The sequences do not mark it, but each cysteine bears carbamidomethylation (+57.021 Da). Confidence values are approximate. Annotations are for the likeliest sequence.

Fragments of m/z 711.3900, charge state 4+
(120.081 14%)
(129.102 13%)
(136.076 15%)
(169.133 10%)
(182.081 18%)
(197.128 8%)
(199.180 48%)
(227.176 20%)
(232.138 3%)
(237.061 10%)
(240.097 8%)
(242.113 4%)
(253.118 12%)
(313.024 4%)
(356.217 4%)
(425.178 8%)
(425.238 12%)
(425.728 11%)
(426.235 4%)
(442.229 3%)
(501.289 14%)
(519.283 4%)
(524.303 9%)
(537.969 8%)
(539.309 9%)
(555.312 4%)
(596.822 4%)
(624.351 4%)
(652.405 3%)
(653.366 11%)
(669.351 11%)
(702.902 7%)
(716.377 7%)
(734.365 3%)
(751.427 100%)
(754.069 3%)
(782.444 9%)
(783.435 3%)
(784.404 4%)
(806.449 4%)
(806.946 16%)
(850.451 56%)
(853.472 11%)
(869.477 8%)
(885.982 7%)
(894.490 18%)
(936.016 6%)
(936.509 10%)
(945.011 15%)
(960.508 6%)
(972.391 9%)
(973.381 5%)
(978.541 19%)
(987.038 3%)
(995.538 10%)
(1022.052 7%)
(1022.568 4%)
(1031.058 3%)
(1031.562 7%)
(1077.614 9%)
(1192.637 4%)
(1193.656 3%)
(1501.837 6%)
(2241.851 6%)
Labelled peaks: 624.351 y5 | 850.451 y7 | 425.728 y7^2 | 978.541 y8 | 1077.614 y9 | 539.309 y9^2 | 1192.637 y10 | 596.822 y10^2 | 653.366 y11^2 | 702.902 y12^2 | 1501.837 y13 | 751.427 y13^2 | 501.289 y13^3 | 894.490 y16^2 | 945.011 y17^2 | 995.538 y18^2 | 1031.058 y19^2 | 227.176 b2 | 356.217 b3 | 555.312 b5 | 669.351 b7 | 782.444 b8 | 853.472 b9 | 806.449 y14-18^2 | 806.946 y14-17^2 | 885.982 y16-17^2 | 936.016 y17-18^2 | 987.038 y18-17^2 | 1022.052 y19-18^2 | 936.509 b10-18 | 1193.656 b24-17^2 | 199.180 a2 | 169.133 internal-PV-28 | 197.128 internal-PV | 425.238 internal-PVLD | 426.235 internal-TQPV | 442.229 internal-IEQA | 524.303 internal-PVLDV | 652.405 internal-PVLDVK | 1031.562 y19^2 13C
Best candidate: IIEQAGGLATTGTQPVLDVKPEAIHQR
Chance of being right: 0.99
Runners-up: none found
Modifications: none; Precursor mass error: -1.4 ppm; Backbone bonds with an ion: 16 of 26; From protein: Fructose-1,6-bisphosphatase isozyme 2 (FBP2, O00757); Protein positions: 288-314; Precursor neutral mass: 2841.531 Da; Stretches of unproven order: Q4-A5, G12-Q14, P21-E22, A23-R27

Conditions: The biological source of the sample is Homo sapiens. Fragmentation: HCD.